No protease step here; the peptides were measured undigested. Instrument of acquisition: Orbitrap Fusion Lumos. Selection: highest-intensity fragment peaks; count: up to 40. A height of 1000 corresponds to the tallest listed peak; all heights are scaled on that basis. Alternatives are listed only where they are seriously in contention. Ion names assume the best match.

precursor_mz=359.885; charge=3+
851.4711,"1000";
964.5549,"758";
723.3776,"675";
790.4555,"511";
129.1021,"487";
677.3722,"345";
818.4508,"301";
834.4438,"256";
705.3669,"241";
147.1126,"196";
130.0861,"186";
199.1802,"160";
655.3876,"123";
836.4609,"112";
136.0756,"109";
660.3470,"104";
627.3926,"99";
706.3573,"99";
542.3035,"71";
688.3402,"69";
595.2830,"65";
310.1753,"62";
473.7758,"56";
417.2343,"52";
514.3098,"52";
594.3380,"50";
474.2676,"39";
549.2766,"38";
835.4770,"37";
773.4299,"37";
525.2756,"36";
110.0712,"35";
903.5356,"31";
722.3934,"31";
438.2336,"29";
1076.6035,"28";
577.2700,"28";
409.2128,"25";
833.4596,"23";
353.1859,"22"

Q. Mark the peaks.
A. 851.4711 y7, 964.5549 y8, 723.3776 y6, 129.1021 y1-H2O, 834.4438 y7-NH3, 705.3669 y6-H2O, 147.1126 y1, 130.0861 y1-NH3, 199.1802 a2, 136.0756 imm. Y, 310.1753 y2, 473.7758 y8-H2O++, 417.2343 y7-H2O++, 594.3380 y5, 474.2676 y8-NH3++, 438.2336 y4, 833.4596 y7-H2O, 353.1859 y6-H2O++

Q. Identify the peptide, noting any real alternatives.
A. ILKERGAYK
Est. probability: 99%
Runners-up: none found

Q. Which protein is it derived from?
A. Phosphoribosyl pyrophosphate synthase-associated protein 1 (PRPSAP1, Q14558), residues 271 to 279.

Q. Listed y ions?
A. y1, y2, y4, y5, y6, y7 and y8.

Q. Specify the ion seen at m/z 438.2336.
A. m/z 438.2336: y4, the last 4 residues (GAYK), charge 1+.